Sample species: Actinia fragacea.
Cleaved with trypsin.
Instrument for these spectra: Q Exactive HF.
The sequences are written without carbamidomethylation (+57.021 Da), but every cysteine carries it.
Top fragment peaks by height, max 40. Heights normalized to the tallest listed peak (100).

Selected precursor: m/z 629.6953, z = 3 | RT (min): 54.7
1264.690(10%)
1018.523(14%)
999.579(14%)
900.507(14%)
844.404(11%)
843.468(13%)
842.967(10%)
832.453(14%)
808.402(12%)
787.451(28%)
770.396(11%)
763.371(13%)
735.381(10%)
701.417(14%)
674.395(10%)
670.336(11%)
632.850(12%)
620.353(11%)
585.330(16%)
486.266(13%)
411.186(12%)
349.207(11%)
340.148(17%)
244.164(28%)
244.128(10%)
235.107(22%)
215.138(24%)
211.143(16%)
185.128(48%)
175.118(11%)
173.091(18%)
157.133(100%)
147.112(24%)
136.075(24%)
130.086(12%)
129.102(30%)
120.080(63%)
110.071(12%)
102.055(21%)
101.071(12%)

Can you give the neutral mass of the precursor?
First m/z − 1.00728, then × 3: 1886.064 Da.

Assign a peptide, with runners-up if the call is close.
1. ALEPLVHQVTTLVNQPK, 99%

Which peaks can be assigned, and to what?
Imm-Q at 101.071 | Imm-E at 102.055 | Imm-H at 110.071 | y1-H2O at 129.102 | y1-NH3 at 130.086 | y1 at 147.112 | a2 at 157.133 | b2 at 185.128 | PL internal at 211.143 | TL internal at 215.138 | y2 at 244.164 | y4 at 486.266 | y5 at 585.330 | y11++ at 632.850 | PLVHQV internal at 674.395 | y14++ at 787.451 | y15-H2O++ at 842.967 | y15-NH3++ at 843.468 | y8 at 900.507 | y9 at 999.579 | y11 at 1264.690

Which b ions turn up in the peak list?
b2.

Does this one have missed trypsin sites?
No site was missed.

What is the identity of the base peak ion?
At m/z 157.133 the ion is a2, which denotes the first 2 residues (AL), charge 1+, minus CO.